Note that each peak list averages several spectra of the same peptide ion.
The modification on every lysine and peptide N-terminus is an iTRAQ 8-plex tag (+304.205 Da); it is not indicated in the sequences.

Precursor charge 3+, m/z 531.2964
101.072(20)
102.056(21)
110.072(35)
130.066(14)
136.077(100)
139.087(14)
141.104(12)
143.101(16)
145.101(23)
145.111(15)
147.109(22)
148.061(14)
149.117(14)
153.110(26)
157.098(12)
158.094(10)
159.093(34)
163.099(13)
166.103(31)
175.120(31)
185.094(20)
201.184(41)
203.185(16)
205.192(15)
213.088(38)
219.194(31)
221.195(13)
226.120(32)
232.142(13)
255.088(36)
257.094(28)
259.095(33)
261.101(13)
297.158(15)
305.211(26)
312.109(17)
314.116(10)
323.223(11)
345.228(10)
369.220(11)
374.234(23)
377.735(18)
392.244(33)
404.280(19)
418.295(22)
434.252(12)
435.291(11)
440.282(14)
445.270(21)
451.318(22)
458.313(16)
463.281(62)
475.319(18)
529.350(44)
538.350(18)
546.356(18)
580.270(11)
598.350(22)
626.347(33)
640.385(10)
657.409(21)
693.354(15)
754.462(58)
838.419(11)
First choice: SAYPDPQALIGR
Probability correct: 99%
Share of listed intensity explained: 40%
From protein: Methionine--tRNA ligase (metG, P00959)
Protein positions: 618-629
Organism: Escherichia coli
Order not shown by the fragments: P4-D5
Labelled peaks:
Imm-Y: 136.077
b2: 463.281
y7: 754.462
y5: 529.350
b1: 392.244
b3: 626.347
y1: 175.120
whole tag: 305.211
a3: 598.350
b2-18: 445.270
y6: 657.409
Imm-Q: 101.072
y7^2+: 377.735
y4: 458.313
internal-PQA: 297.158
y2: 232.142
a2: 435.291
y7-17^2+: 369.220
y3: 345.228
y6-17: 640.385
y1-17: 158.094

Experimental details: Sample from Escherichia coli. Tandem mass spectra were obtained by HCD.